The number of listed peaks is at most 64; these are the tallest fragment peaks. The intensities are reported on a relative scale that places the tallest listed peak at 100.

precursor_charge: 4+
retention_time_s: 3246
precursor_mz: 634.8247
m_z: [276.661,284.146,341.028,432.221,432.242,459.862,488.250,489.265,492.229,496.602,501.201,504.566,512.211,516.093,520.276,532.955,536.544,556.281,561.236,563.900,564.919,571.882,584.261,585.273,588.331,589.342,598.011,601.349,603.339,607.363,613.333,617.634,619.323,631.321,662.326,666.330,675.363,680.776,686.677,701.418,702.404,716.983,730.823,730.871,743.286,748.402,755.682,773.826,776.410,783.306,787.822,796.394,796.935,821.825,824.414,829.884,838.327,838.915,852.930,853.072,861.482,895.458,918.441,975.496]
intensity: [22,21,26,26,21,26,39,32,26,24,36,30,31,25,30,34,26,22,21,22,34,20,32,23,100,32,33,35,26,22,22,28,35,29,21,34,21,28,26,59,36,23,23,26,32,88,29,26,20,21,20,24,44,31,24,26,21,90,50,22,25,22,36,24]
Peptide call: KDPFIFIDTKPNAC[Carbamidomethyl]GMLVGGLDK (confident, 99%)
Modified residues: carbamidomethylation on C14 | Mass error: -6.6 ppm | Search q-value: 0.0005 | Source protein: Uncharacterized protein (NEF87_002058, A0ABY6HQJ0) | Organism: Candidatus Lokiarchaeum | Precursor neutral mass: 2535.270 Da
Ion assignments: 432.242 is y4; 489.265 is y5 +G; 588.331 is y6 +V; 701.418 is y7 +L; 666.330 is y13 2+; 488.250 is b4; 748.402 is b6 +IF; 861.482 is b7 +I; 603.339 is b10 2+ +DTK; 496.602 is b13 3+ +PNA; 824.414 is b14 2+ +C[Carbamidomethyl]; 852.930 is b15 2+ +G; 918.441 is b16 2+ +M; 829.884 is y16-NH3 2+

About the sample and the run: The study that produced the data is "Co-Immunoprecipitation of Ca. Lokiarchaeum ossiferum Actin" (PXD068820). organism=Candidatus Lokiarchaeum ossiferum. Sample details: material: formaldehyde-crosslinked cell lysate; treatment: IgG beads (control); extract: immunoprecipitation, on-bead digest. enzyme=trypsin. Recorded on timsTOF HT.